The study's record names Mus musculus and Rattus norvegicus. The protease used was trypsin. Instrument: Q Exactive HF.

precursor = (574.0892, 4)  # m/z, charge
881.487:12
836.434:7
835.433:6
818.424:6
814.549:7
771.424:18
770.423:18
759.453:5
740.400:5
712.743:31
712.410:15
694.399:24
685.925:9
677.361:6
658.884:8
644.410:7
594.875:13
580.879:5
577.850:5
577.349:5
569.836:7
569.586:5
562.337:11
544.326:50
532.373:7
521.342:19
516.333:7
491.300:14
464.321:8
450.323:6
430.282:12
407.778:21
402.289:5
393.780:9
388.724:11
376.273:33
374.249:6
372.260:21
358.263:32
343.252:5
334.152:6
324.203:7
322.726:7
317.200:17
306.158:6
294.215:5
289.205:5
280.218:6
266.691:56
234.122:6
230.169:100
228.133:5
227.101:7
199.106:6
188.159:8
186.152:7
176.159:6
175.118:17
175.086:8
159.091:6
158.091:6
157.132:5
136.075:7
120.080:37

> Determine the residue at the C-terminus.
Arginine, i.e. R.

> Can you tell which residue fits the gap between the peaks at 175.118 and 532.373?
Spacing 357.255 -> lysine (K) with a TMT 6/10/11-plex tag, residue mass 357.258.

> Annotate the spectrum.
175.118 y1 +R, 532.373 y2 +K(+229.16), 266.691 y2^2, 324.203 y3^2 +D, 388.724 y4^2 +E, 740.400 y10^2, 294.215 b1^2 +(+229.16)-K(+229.16), 322.726 b2^2 +G, 372.260 b3^2 +V, 814.549 b4 +A, 407.778 b4^2, 464.321 b5^2 +I, 521.342 b6^2 +N, 594.875 b7^2 +F, 644.410 b8^2 +V, 759.453 b10^2 +TE, 881.487 b12^2 +ED, 158.091 y1-NH3, 685.925 b9-H2O^2, 569.586 precursor-H2O^4, 569.836 precursor-NH3^4, 228.133 GVA internal, 120.080 imm F, 230.169 whole tag

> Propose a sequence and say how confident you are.
(+229.16)-K(+229.16)GVAINFVTEEDK(+229.16)R
Estimated probability: 0.99

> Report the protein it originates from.
Eukaryotic initiation factor 4A-II (Eif4a2, P10630, Mus musculus), residues 370 to 383; the same sequence is also encoded elsewhere (other genes: 1).

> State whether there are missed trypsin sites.
The chain stayed uncut after K1 and K13, which makes 2.

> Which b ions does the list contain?
b1, b2, b3, b4, b5, b6, b7, b8, b10 and b12.

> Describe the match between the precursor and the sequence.
Theoretical m/z = 574.0925, thus error = -5.8 ppm.